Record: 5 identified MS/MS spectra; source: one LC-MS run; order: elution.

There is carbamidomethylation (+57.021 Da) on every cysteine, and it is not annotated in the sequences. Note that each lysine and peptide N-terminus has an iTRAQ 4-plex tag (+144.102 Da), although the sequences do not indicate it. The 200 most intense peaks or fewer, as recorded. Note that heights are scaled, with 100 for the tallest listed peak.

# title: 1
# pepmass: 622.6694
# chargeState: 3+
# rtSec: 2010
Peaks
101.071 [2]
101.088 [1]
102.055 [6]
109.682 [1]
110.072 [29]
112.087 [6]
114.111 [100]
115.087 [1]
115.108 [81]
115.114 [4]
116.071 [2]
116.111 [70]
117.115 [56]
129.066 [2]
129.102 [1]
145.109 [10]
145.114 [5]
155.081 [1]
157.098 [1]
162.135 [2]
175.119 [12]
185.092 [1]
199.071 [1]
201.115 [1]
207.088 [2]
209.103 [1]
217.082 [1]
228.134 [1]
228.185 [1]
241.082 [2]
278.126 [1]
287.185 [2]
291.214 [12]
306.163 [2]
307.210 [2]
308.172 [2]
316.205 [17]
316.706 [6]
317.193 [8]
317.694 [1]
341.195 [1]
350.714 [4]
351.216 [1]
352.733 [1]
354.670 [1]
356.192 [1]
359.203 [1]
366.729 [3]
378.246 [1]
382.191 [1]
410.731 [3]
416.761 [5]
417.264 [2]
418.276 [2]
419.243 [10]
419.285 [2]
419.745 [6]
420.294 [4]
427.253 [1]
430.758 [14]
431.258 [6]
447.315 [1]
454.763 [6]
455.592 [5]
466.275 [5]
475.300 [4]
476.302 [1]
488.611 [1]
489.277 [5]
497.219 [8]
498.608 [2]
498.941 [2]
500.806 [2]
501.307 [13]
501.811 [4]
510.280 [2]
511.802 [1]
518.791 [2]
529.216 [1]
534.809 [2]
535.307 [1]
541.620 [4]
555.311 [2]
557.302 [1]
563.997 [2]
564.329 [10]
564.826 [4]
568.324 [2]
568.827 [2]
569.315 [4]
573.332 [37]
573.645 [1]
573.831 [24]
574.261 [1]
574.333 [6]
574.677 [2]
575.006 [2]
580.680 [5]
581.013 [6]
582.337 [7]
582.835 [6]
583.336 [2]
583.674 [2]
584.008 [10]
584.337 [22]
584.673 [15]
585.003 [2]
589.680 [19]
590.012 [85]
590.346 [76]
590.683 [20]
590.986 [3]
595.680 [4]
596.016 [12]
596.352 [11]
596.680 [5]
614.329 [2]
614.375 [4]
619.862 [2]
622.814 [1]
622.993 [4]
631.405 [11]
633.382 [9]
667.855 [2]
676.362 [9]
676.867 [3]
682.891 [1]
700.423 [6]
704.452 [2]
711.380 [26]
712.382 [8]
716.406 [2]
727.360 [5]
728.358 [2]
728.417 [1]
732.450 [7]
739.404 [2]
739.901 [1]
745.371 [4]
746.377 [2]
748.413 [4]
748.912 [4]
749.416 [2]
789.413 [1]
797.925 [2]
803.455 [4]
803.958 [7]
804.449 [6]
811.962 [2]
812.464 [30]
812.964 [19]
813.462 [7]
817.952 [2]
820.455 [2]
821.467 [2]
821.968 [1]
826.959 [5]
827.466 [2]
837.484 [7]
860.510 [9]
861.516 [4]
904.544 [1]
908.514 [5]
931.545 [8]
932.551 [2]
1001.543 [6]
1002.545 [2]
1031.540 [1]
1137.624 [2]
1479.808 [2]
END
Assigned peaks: 291.214 y1 +K | 447.315 y2 +R | 631.405 y4 +PS | 316.205 y4^2 | 633.382 b3 +KSE | 317.193 b3^2 | 732.450 b4 +V | 366.729 b4^2 | 860.510 b5 +Q | 430.758 b5^2 | 931.545 b6 +A | 466.275 b6^2 | 534.809 b7^2 +H | 614.375 y4-NH3 | 700.423 y5-H3PO4 | 350.714 y5-H3PO4^2 | 837.484 y6-H3PO4 | 419.243 y6-H3PO4^2 | 908.514 y7-H3PO4 | 454.763 y7-H3PO4^2 | 518.791 y8-H3PO4^2 | 568.324 y9-H3PO4^2 | 676.362 y11-H3PO4^2 | 1137.624 b8-H3PO4 | 569.315 b8-H3PO4^2 | 739.404 b11-H3PO4^2 | 704.452 a4 | 590.012 precursor-H3PO4^3 | 157.098 internal-PS-CO | 185.092 internal-PS | 199.071 internal-SE-H2O | 209.103 internal-AH | 217.082 internal-SE | 228.134 internal-VQ | 341.195 internal-PSR | 101.071 imm Q | 102.055 imm E | 110.072 imm H | 112.087 imm R-NH3 | 145.109 intact tag | 114.111 reporter ion | 115.108 reporter ion | 115.114 reporter ion | 116.111 reporter ion | 117.115 reporter ion | 316.706 y4^2 M+1 | 317.694 b3^2 M+1 | 351.216 y5-H3PO4^2 M+1 | 419.745 y6-H3PO4^2 M+1 | 431.258 b5^2 M+1 | 535.307 b7^2 M+1 | 568.827 y9-H3PO4^2 M+1 | 590.346 precursor-H3PO4^3 M+1 | 590.683 precursor-H3PO4^3 M+2 | 676.867 y11-H3PO4^2 M+1 | 739.901 b11-H3PO4^2 M+1 | 861.516 b5 M+1 | 932.551 b6 M+1
Likeliest peptide: KSEVQAHS[Phospho]PSRK (99%)

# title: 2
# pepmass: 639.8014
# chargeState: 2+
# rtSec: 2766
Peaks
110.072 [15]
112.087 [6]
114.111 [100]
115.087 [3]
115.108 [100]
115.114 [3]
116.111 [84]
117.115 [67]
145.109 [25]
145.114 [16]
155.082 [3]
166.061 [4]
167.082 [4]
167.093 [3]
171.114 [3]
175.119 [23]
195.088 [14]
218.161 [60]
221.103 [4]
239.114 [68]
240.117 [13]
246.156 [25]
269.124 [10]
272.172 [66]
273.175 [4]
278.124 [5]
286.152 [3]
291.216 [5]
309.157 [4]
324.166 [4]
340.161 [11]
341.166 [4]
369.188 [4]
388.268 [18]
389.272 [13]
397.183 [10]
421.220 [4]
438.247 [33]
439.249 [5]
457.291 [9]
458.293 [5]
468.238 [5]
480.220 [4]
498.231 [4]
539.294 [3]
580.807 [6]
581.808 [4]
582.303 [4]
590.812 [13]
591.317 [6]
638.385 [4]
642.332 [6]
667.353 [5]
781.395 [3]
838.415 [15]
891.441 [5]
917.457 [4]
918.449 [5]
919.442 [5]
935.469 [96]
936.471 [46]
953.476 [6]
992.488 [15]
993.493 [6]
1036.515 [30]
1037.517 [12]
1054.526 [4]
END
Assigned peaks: 175.119 y1 +R | 272.172 y2 +P | 246.156 b1 +T | 642.332 b5 | 438.247 y4-H3PO4 | 539.294 y5-H3PO4 | 667.353 y6-H3PO4 | 781.395 y7-H3PO4 | 838.415 y8-H3PO4 | 935.469 y9-H3PO4 | 468.238 y9-H3PO4^2 | 218.161 a1 | 590.812 precursor-H3PO4^2 | 155.082 internal-PG | 269.124 internal-PGN | 397.183 internal-PGNQ | 498.231 internal-PGNQT | 112.087 imm R-NH3 | 145.109 intact tag | 114.111 reporter ion | 115.108 reporter ion | 115.114 reporter ion | 116.111 reporter ion | 117.115 reporter ion | 273.175 y2 M+1 | 439.249 y4-H3PO4 M+1 | 591.317 precursor-H3PO4^2 M+1 | 936.471 y9-H3PO4 M+1
Likeliest peptide: TPGNQTPS[Phospho]PR (95%)

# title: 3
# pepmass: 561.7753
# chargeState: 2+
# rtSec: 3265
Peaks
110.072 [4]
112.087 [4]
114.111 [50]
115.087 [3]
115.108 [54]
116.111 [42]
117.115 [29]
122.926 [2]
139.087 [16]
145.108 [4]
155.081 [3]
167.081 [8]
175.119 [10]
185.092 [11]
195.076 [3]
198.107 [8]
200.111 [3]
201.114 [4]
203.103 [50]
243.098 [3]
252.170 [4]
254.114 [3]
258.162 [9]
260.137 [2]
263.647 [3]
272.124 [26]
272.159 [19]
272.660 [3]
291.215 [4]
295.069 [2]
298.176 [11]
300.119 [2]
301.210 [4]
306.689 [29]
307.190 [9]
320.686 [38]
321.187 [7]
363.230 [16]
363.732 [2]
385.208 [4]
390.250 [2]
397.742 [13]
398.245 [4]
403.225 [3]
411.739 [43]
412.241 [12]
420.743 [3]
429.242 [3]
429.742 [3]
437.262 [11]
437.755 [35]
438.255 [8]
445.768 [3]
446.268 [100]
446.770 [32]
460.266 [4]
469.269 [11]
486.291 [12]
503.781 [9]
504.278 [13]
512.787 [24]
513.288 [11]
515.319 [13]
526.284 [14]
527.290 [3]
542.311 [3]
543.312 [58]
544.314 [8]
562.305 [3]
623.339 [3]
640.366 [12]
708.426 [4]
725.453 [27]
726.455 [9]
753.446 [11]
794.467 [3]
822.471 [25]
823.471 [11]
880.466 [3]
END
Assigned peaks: 203.103 y2 +PS | 301.210 b1 +R | 486.291 b3 +AN | 543.312 b4 +G | 272.159 b4^2 | 640.366 b5 +P | 320.686 b5^2 | 753.446 b6 +L | 185.092 y2-H2O | 272.124 y3-H3PO4 | 385.208 y4-H3PO4 | 469.269 b3-NH3 | 526.284 b4-NH3 | 263.647 b4-NH3^2 | 623.339 b5-NH3 | 822.471 b7-H3PO4 | 411.739 b7-H3PO4^2 | 460.266 b8-H3PO4^2 | 515.319 a4 | 725.453 a6 | 512.787 precursor-H3PO4^2 | 155.081 internal-GP | 112.087 imm R-NH3 | 145.108 intact tag | 114.111 reporter ion | 115.108 reporter ion | 116.111 reporter ion | 117.115 reporter ion | 272.660 b4^2 M+1 | 321.187 b5^2 M+1 | 412.241 b7-H3PO4^2 M+1 | 513.288 precursor-H3PO4^2 M+1 | 527.290 b4-NH3 M+1 | 544.314 b4 M+1 | 726.455 a6 M+1 | 823.471 b7-H3PO4 M+1
Likeliest peptide: RANGPLS[Phospho]PS (99%)

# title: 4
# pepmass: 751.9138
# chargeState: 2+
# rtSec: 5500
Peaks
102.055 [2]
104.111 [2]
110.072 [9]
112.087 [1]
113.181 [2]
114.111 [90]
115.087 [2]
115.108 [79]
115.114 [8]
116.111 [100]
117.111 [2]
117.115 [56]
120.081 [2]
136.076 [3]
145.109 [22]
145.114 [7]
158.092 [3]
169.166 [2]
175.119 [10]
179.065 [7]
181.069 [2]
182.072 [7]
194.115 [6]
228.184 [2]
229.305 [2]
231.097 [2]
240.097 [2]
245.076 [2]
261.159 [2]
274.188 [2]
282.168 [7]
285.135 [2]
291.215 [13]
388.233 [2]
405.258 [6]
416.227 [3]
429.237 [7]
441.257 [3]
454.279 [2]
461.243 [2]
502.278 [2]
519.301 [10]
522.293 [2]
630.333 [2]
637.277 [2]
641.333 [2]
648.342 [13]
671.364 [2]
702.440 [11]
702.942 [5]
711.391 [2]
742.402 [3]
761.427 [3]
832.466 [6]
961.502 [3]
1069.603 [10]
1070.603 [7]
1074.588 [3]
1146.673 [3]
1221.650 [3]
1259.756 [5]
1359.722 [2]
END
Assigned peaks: 291.215 y1 +K | 405.258 y2 +N | 519.301 y3 +N | 648.342 y4 +E | 761.427 y5 +I | 832.466 y6 +A | 961.502 y7 +E | 1074.588 y8 +L | 1221.650 y9 +F | 282.168 b1 +H | 429.237 b2 +F | 671.364 b4 +LE | 742.402 b5 +A | 274.188 y1-NH3 | 388.233 y2-NH3 | 502.278 y3-NH3 | 630.333 y4-H2O | 261.159 internal-FL | 461.243 internal-FLEA | 102.055 imm E | 110.072 imm H | 120.081 imm F | 145.109 intact tag | 114.111 reporter ion | 115.108 reporter ion | 115.114 reporter ion | 116.111 reporter ion | 117.111 reporter ion | 117.115 reporter ion
Likeliest peptide: HFLEAIENNK (99%)

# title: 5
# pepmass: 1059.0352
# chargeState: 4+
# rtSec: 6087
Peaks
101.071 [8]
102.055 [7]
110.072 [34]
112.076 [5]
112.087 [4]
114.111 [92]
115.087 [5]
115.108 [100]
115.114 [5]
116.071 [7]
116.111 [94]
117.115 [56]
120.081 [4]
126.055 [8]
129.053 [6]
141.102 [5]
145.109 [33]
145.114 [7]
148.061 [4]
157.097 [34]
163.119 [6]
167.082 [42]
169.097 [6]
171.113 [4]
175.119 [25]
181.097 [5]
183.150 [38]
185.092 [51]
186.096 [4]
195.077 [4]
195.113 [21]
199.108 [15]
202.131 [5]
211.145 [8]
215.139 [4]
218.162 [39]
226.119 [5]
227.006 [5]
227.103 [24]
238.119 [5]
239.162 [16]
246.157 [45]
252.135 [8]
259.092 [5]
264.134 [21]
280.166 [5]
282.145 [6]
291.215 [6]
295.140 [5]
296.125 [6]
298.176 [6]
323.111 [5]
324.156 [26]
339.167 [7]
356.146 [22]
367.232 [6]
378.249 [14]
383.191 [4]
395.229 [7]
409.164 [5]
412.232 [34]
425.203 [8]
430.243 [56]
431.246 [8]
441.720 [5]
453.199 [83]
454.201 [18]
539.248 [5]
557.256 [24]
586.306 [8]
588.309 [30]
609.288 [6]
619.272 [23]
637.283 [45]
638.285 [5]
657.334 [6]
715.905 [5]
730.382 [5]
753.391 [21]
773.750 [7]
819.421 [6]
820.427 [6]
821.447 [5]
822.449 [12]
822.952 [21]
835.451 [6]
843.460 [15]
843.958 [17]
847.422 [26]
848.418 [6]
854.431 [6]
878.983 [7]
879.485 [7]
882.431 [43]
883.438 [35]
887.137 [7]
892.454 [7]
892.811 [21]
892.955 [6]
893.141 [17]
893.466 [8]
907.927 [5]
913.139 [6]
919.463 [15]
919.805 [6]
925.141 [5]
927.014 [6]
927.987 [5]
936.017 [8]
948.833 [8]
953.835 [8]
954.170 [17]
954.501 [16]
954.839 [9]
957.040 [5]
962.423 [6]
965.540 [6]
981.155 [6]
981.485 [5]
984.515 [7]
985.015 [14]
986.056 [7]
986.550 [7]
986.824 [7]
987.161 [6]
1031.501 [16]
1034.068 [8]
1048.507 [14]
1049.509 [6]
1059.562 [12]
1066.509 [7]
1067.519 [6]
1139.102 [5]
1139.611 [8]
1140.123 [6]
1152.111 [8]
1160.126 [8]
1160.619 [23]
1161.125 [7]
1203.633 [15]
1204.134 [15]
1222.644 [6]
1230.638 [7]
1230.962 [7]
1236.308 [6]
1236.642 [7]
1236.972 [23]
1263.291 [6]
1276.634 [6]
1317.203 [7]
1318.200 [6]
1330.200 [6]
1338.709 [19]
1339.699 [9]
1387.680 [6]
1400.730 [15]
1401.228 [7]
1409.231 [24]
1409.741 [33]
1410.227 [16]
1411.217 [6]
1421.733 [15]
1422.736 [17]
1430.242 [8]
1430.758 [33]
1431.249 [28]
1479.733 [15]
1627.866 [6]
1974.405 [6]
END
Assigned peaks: 175.119 y1 +R | 588.309 y5 | 892.454 y16^2 | 984.515 y18^2 +LA | 925.141 y26^3 | 246.157 b1 +T | 430.243 b3 +PS | 753.391 b6 +PPE | 882.431 b7 +E | 1066.509 b9 +PS | 657.334 y6-H3PO4 | 715.905 y13-H3PO4^2 | 843.460 y16-H3PO4^2 | 878.983 y17-H3PO4^2 | 919.463 y17-NH3^2 | 986.056 y19-H3PO4^2 | 1160.126 y22-H3PO4^2 | 1203.633 y23-H3PO4^2 | 1430.242 y28-H3PO4^2 | 412.232 b3-H2O | 1048.507 b9-H2O | 218.162 a1 | 264.134 internal-PSP-H2O | 280.166 internal-SPL-H2O | 282.145 internal-PSP | 298.176 internal-SPL | 324.156 internal-PPE | 356.146 internal-PEE | 383.191 internal-PSPT | 395.229 internal-PSPL | 453.199 internal-PPEE | 637.283 internal-PSPPEE | 101.071 imm Q | 102.055 imm E | 110.072 imm H | 112.087 imm R-NH3 | 145.109 intact tag | 114.111 reporter ion | 115.108 reporter ion | 115.114 reporter ion | 116.111 reporter ion | 117.115 reporter ion | 431.246 b3 M+1 | 454.201 internal-PPEE M+1 | 638.285 internal-PSPPEE M+1 | 843.958 y16-H3PO4^2 M+1 | 879.485 y17-H3PO4^2 M+1 | 883.438 b7 M+1 | 892.955 y16^2 M+1 | 985.015 y18^2 M+1 | 986.550 y19-H3PO4^2 M+1 | 1049.509 b9-H2O M+1 | 1067.519 b9 M+1 | 1204.134 y23-H3PO4^2 M+1
Likeliest peptide: TPSPPEEPSPLPSPTASPNHTLAPASPAPVRPRS[Phospho]PSQTR (85%); or TPSPPEEPSPLPSPTASPNHTLAPAS[Phospho]PAPVRPRSPSQTR (5%)

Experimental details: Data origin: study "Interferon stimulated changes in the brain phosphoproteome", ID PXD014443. Sample species: Mus musculus. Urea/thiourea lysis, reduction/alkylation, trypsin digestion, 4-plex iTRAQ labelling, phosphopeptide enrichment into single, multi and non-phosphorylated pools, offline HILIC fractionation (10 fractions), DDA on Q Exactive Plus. Sample details: material: primary astrocytes; extract: singly phosphorylated peptides; fraction: 2. Digest: trypsin.